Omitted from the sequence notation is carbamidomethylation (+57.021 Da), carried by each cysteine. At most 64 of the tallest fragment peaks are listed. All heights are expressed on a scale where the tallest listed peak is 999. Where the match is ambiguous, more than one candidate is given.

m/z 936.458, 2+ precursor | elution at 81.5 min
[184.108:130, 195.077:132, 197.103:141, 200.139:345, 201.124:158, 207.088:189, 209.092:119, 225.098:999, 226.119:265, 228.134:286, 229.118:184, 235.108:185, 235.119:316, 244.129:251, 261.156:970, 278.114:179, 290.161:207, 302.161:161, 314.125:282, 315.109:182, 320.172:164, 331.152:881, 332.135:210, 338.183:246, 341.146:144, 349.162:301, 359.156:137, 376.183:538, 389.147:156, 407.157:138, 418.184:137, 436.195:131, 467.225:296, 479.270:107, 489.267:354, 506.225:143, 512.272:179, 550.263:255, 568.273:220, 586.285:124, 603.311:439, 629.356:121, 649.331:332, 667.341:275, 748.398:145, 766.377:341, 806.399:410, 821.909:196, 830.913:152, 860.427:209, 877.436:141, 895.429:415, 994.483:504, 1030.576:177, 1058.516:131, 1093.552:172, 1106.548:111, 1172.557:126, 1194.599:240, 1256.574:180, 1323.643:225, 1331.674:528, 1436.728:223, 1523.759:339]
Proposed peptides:
#1 NPHSIETVVEYNLDNK 99%
Modified residues: none; Intensity explained: 68%; Protein's organism: Fusobacterium nucleatum; Measured neutral mass: 1870.901 Da; Order not shown by the fragments: N1-P2, V9-E10, N15-K16
Assigned peaks:
[184.108:130 = a2, 195.077:132 = b2-NH3, 197.103:141 = int(HS-CO), 200.139:345 = int(NL-CO), 201.124:158 = int(SI), 207.088:189 = int(HS-H2O), 209.092:119 = unassigned, 225.098:999 = int(HS), 226.119:265 = unassigned, 228.134:286 = int(NL), 229.118:184 = int(VE), 235.108:185 = unassigned, 235.119:316 = int(PH), 244.129:251 = y2-NH3, 261.156:970 = y2, 278.114:179 = int(YN), 290.161:207 = unassigned, 302.161:161 = unassigned, 314.125:282 = unassigned, 315.109:182 = unassigned, 320.172:164 = int(HSI-H2O), 331.152:881 = b3-H2O, 332.135:210 = b3-NH3, 338.183:246 = int(HSI), 341.146:144 = unassigned, 349.162:301 = b3, 359.156:137 = y3-NH3, 376.183:538 = y3, 389.147:156 = int(EYN-H2O), 407.157:138 = int(EYN), 418.184:137 = b4-H2O, 436.195:131 = b4, 467.225:296 = int(HSIE), 479.270:107 = unassigned, 489.267:354 = y4, 506.225:143 = int(VEYN), 512.272:179 = unassigned, 550.263:255 = unassigned, 568.273:220 = unassigned, 586.285:124 = y5-NH3, 603.311:439 = y5, 629.356:121 = unassigned, 649.331:332 = unassigned, 667.341:275 = unassigned, 748.398:145 = unassigned, 766.377:341 = y6, 806.399:410 = unassigned, 821.909:196 = y14-H2O++, 830.913:152 = y14++, 860.427:209 = b8-H2O, 877.436:141 = unassigned, 895.429:415 = unassigned, 994.483:504 = y8, 1030.576:177 = unassigned, 1058.516:131 = unassigned, 1093.552:172 = y9, 1106.548:111 = b10, 1172.557:126 = unassigned, 1194.599:240 = y10, 1256.574:180 = unassigned, 1323.643:225 = y11, 1331.674:528 = unassigned, 1436.728:223 = y12, 1523.759:339 = y13]

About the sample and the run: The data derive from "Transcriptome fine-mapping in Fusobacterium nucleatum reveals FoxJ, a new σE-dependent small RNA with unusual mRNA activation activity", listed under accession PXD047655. Taxonomy: Fusobacterium nucleatum subsp. nucleatum ATCC 23726. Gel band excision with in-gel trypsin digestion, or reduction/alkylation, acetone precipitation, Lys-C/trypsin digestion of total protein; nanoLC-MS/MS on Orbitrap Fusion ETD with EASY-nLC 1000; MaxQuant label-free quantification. The sample: strain: ATCC 23726; material: cells; genome: NZ_CP028109.1. Digested with trypsin. Spectra from Orbitrap Fusion, fragmentation method HCD.